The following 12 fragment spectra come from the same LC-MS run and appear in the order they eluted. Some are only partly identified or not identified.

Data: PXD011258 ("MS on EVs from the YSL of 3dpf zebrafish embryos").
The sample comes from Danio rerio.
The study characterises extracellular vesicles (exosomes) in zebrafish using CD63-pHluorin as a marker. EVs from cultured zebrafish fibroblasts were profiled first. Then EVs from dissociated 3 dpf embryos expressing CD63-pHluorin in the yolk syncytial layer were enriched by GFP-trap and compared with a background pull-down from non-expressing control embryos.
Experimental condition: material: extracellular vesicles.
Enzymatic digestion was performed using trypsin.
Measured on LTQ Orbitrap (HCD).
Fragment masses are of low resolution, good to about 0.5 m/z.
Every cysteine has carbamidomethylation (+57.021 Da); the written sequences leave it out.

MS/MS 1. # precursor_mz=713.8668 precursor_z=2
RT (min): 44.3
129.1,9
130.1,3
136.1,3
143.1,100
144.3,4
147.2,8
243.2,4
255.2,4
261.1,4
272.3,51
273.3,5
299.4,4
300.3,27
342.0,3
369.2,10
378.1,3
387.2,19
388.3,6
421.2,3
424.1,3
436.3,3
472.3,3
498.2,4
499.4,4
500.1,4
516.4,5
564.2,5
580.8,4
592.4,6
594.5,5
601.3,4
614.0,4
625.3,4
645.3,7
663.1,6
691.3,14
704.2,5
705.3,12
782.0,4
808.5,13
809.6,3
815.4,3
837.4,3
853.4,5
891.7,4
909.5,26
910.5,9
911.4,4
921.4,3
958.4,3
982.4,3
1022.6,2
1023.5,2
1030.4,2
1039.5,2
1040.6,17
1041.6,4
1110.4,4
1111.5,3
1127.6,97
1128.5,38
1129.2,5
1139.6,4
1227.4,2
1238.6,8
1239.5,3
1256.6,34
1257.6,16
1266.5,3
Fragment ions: none
Suggested sequence: unassigned

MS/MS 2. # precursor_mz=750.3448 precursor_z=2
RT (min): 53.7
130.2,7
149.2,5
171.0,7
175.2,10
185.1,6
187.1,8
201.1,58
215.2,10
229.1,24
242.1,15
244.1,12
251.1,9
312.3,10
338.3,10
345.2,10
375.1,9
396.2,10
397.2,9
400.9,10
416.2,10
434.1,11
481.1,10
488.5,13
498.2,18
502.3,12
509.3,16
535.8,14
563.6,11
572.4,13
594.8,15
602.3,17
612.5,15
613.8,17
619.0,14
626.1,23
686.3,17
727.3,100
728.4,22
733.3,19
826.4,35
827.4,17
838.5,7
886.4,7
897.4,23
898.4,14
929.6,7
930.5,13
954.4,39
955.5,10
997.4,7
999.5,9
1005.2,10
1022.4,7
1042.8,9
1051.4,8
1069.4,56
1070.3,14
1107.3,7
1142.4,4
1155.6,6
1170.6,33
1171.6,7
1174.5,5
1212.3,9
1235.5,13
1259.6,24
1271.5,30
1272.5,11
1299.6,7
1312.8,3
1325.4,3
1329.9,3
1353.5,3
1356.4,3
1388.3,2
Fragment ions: none
Suggested sequence: unidentified

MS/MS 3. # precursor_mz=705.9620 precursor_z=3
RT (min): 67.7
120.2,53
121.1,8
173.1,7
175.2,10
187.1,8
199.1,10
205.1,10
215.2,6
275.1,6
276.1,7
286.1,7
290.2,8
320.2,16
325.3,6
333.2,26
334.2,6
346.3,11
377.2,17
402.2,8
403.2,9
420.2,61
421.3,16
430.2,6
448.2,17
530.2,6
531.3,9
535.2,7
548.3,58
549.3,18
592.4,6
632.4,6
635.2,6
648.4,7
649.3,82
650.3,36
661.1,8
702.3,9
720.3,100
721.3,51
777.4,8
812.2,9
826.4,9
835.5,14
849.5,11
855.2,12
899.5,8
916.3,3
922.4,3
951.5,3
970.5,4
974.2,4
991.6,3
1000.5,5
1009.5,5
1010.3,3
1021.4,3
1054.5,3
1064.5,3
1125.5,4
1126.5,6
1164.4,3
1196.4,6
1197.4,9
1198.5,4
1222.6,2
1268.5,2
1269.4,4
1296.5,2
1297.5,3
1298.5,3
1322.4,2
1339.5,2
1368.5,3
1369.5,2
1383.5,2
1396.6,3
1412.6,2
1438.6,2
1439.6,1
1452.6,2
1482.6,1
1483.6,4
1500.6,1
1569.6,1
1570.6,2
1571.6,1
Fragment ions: 175.2 [y1]; 290.2 [y2]; 649.3 [y5]; 325.3 [y5++]; 720.3 [y6]; 1222.6 [y10]; 320.2 [b3]; 448.2 [b4]; 535.2 [b5]; 1396.6 [b12]; 702.3 [y6-H2O]; 430.2 [b4-H2O]; 120.2 [a1]; 420.2 [a4]; 721.3 [y6 isotope]
Suggested sequence: M[+15.9949]ATQSDLMELEMAM[+15.9949]DPDR, 0.95
Cleavages seen: 8 of 17

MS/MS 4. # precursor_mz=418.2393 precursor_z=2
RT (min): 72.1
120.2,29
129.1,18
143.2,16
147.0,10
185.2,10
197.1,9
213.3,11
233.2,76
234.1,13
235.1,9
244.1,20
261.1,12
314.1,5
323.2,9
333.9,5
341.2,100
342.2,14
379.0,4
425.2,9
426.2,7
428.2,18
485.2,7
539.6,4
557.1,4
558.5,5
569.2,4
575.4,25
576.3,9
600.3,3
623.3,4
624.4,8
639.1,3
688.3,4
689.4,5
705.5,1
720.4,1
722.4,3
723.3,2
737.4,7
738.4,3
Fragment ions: 147.0 [y1]; 244.1 [y2]; 341.2 [y3]; 428.2 [y4]; 575.4 [y5]; 688.3 [y6]; 261.1 [b2]; 689.4 [b6]; 129.1 [y1-H2O]; 323.2 [y3-H2O]; 233.2 [a2]; 576.3 [y5 isotope]
Suggested sequence: FIFSPPK, 0.95
Cleavages seen: 6 of 6

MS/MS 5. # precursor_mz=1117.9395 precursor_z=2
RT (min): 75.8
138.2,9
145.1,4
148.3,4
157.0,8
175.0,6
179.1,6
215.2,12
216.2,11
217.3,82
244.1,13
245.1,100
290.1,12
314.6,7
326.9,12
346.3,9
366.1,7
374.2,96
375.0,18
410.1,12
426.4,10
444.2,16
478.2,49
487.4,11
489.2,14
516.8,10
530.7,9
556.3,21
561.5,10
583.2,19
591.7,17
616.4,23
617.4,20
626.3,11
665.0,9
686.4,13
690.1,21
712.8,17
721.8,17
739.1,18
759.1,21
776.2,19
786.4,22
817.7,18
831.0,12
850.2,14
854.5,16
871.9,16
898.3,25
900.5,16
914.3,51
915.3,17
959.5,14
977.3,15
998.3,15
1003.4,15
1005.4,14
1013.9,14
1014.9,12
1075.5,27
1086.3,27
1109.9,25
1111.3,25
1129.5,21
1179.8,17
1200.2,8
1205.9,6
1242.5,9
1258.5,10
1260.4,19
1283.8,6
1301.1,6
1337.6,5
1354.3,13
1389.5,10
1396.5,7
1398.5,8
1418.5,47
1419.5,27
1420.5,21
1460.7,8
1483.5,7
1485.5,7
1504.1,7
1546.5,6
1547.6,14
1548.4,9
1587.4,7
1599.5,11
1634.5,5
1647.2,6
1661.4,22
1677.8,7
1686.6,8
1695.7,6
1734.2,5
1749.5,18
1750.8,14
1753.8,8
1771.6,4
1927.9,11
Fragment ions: 175.0 [y1]; 290.1 [y2]; 478.2 [y4]; 914.3 [y7]; 1258.5 [y10]; 1418.5 [y11]; 1547.6 [y12]; 245.1 [b2]; 374.2 [b3]; 487.4 [b4]; 977.3 [b8]; 157.0 [y1-H2O]; 556.3 [b5-H2O]; 959.5 [b8-H2O]; 217.3 [a2]; 346.3 [a3]; 375.0 [b3 isotope]; 915.3 [y7 isotope]; 1419.5 [y11 isotope]
Suggested sequence: MIEISNECMNVCEM[+15.9949]GMDR, 0.55 or MIEISNECM[+15.9949]NVCEMGMDR, 0.45

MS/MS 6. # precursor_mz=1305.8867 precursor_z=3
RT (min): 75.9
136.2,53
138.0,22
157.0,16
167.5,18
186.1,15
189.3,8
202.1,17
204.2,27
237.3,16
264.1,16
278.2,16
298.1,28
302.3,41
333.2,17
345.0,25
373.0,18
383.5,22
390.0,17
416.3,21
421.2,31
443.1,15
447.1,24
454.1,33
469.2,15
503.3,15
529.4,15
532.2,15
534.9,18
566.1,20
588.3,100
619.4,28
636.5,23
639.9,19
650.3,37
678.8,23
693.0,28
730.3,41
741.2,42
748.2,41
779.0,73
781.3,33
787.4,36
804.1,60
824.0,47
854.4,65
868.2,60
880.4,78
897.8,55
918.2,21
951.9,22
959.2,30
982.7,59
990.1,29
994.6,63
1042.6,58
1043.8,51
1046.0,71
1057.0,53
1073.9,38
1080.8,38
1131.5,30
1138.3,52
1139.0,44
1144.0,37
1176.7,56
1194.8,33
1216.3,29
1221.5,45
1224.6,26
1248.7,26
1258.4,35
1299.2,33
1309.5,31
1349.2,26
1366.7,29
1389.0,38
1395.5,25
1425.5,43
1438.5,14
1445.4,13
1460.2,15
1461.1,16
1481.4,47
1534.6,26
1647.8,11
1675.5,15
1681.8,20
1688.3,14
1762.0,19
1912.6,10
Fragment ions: none
Suggested sequence: unassigned

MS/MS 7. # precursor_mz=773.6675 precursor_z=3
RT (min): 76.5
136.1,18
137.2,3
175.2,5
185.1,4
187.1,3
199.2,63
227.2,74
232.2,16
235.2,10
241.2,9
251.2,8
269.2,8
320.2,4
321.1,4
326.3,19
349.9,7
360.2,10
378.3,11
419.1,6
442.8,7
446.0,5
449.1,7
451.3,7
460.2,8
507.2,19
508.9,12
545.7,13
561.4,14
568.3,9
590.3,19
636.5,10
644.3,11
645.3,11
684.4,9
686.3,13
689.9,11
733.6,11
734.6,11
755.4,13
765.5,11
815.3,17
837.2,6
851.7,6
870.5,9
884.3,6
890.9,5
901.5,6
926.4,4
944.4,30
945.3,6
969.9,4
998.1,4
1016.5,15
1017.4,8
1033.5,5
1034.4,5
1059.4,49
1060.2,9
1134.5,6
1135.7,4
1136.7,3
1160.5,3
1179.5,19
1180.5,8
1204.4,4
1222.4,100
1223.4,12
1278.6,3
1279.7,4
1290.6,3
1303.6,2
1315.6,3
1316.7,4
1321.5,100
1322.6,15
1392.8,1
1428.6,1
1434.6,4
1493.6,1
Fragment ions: none
Suggested sequence: no peptide assigned

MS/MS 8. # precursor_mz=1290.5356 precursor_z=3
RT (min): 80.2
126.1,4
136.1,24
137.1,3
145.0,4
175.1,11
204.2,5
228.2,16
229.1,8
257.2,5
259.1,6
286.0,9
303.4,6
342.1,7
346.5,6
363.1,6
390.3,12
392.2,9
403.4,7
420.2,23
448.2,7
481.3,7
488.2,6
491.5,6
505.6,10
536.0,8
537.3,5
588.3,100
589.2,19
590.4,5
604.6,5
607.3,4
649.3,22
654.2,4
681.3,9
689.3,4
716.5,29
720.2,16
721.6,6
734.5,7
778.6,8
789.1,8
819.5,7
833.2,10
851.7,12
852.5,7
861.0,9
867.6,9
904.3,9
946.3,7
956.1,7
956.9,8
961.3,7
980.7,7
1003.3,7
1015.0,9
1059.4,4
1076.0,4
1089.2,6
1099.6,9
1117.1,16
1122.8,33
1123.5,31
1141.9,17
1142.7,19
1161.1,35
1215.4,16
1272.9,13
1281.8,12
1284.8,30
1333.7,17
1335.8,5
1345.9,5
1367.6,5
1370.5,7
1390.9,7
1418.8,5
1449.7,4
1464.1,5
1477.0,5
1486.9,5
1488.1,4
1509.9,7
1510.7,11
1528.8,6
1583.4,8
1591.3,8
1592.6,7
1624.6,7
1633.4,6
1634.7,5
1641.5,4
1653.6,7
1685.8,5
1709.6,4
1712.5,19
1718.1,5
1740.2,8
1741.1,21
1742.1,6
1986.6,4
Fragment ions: none
Suggested sequence: unknown

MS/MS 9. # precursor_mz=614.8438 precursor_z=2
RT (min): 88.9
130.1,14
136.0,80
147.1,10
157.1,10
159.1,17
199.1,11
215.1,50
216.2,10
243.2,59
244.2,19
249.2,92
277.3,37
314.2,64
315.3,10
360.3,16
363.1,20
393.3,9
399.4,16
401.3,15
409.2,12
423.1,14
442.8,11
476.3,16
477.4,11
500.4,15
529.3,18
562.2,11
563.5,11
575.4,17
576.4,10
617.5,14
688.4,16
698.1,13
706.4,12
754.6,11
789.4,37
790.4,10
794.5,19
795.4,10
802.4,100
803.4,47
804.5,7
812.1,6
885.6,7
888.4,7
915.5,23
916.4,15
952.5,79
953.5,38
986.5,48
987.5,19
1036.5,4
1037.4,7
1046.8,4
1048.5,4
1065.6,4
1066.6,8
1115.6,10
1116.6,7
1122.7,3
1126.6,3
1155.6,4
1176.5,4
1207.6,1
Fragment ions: 147.1 [y1]; 363.1 [y3]; 476.3 [y4]; 575.4 [y5]; 688.4 [y6]; 789.4 [y7]; 952.5 [y8]; 1065.6 [y9]; 277.3 [b2]; 130.1 [y1-NH3]; 1048.5 [y9-NH3]; 423.1 [b3-NH3]; 249.2 [a2]; 790.4 [y7 isotope]; 953.5 [y8 isotope]
Suggested sequence: YLYTLVITDK, 0.99
Cleavages seen: 8 of 9

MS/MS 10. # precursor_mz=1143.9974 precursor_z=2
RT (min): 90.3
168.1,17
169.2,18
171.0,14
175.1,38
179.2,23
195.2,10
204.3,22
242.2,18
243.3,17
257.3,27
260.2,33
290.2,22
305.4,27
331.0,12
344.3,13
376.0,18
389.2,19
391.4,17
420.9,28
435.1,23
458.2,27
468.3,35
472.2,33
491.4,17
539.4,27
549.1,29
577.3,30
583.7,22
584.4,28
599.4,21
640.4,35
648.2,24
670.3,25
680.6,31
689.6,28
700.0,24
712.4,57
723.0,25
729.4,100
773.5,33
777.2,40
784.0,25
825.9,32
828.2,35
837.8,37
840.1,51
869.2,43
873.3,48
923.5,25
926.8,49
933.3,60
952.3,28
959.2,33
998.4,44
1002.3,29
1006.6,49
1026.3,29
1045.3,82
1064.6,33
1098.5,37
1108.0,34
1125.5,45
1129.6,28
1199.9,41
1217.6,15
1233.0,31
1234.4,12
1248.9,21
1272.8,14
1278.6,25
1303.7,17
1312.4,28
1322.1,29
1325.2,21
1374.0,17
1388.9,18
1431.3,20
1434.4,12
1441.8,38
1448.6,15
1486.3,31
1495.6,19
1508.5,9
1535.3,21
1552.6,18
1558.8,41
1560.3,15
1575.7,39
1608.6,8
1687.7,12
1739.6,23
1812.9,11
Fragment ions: 204.3 [y2]; 305.4 [y3]; 468.3 [y4]; 729.4 [y6]; 933.3 [y8]; 1217.6 [y11]; 1575.7 [y15]; 260.2 [b2]; 389.2 [b3]; 549.1 [b4]; 712.4 [b5]; 840.1 [b7]; 1558.8 [b14]; 242.2 [b2-H2O]; 923.5 [b8-H2O]; 1687.7 [b15-H2O]
Suggested sequence: VCECYGATEGNIGFFNYTGK, 0.95
Cleavages seen: 11 of 19

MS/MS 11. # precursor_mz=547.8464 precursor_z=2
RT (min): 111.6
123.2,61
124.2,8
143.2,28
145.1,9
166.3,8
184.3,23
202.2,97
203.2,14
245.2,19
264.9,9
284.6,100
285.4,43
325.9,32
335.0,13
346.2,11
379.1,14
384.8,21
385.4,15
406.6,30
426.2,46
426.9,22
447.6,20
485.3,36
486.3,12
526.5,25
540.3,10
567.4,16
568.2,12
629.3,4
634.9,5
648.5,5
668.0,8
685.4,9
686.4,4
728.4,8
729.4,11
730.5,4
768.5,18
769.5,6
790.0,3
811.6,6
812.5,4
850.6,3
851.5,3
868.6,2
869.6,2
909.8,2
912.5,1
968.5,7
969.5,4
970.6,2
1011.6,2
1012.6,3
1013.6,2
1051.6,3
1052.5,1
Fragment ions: none
Suggested sequence: none found

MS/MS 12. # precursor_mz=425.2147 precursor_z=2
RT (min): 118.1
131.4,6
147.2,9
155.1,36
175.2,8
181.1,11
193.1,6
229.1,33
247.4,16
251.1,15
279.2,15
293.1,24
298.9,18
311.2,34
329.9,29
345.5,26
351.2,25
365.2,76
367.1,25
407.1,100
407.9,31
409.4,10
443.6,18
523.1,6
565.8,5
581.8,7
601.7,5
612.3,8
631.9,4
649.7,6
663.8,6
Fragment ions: none
Suggested sequence: unidentified